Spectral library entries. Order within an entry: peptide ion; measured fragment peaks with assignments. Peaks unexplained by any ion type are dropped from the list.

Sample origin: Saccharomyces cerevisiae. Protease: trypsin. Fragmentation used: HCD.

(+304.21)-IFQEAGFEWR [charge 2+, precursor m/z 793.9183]
[
158.092;22 y1-NH3
159.092;32 imm W
175.119;67 y1
258.108;13 internal EAG
276.134;24 internal AGF
305.214;64 tag ion
344.172;34 y2-NH3
361.198;100 y2
387.166;12 internal FQE-H2O
390.303;59 a1
405.177;34 internal FQE
418.299;87 b1
476.212;8 internal FQEA
565.368;15 b2
693.426;16 b3
765.368;60 y6
822.469;12 b4
894.411;15 y7
950.526;17 b6
1005.444;8 y8-NH3
1022.465;7 y8
1169.537;37 y9
]
Match confidence: confident

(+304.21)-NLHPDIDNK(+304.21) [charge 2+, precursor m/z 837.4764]
[
213.087;13 internal PD
223.155;5 internal LH-CO
235.119;4 internal HP
251.150;3 internal LH
305.214;25 tag ion
326.171;5 internal PDI
391.262;13 a1
419.257;100 b1
441.197;9 internal PDID
451.319;17 y1
463.228;3 internal LHPD
504.346;37 a2
532.341;70 b2
548.336;4 y2-NH3
555.239;3 internal PDIDN
565.362;30 y2
641.404;56 a3
652.375;3 b3-NH3
669.399;58 b3
680.389;9 y3
793.472;13 y4
881.477;17 b5
891.472;4 y5-NH3
908.499;5 y5
966.571;3 a6
988.525;4 y6-NH3
994.561;2 b6
1005.551;49 y6
1109.589;8 b7
1223.628;3 b8
]
Match confidence: confident

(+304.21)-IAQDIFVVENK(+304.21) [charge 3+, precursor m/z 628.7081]
[
305.215;20 tag ion
390.303;15 a1
418.299;49 b1
451.320;23 y1
489.335;21 b2
565.364;18 y2
694.406;11 y3
732.421;100 b4
845.507;31 b5
]
Match confidence: confident

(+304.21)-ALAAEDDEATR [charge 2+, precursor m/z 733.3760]
[
158.092;13 y1-NH3
173.092;7 internal AT
175.119;52 y1
185.128;5 internal LA
201.087;8 internal AE
245.077;10 internal ED
256.165;4 internal LAA
259.140;18 y2-NH3
276.166;9 y2
305.214;10 tag ion
316.114;10 internal AED
330.177;8 y3-NH3
342.093;7 internal EDD-H2O
347.204;40 y3
348.256;14 a1
360.104;9 internal EDD
376.251;34 b1
431.140;9 internal AEDD
458.236;10 y4-H2O
476.246;100 y4
489.335;22 b2
560.372;28 b3
573.263;4 y5-H2O
574.246;7 y5-NH3
591.273;77 y5
631.410;18 b4
689.273;6 y6-NH3
706.300;21 y6
760.452;6 b5
835.342;4 y7
875.479;5 b6
906.379;9 y8
977.415;14 y9
990.504;10 b7
1090.499;13 y10
1119.546;4 b8
]
Match confidence: confident

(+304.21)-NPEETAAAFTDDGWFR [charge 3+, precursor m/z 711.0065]
[
159.091;11 imm W
175.119;12 y1
305.160;11 y2-NH3
305.214;13 tag ion
356.145;5 internal PEE
391.262;6 a1
419.257;100 b1
565.288;47 y4
617.357;6 a3
645.352;43 b3
680.315;19 y5
774.395;18 b4
795.342;9 y6
857.432;11 b5-H2O
896.389;11 y7
1043.457;12 y8
1114.494;10 y9
1185.531;7 y10
]
Match confidence: confident

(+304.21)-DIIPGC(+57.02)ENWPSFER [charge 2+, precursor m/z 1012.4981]
[
159.091;9 imm W
175.119;25 y1
277.119;6 internal FE
315.113;15 internal PGC(+57.02)
420.241;100 b1
444.154;18 internal PGC(+57.02)E
505.331;18 a2
533.325;34 b2
558.199;17 internal PGC(+57.02)EN
618.288;18 y5-NH3
618.414;12 a3
635.315;28 y5
646.409;26 b3
744.276;20 internal PGC(+57.02)ENW
821.397;12 y6
918.407;17 y7-NH3
935.436;24 y7
1281.535;9 y10
1361.560;12 y11-NH3
1378.582;49 y11
1491.666;14 y12
1604.750;34 y13
]
Match confidence: confident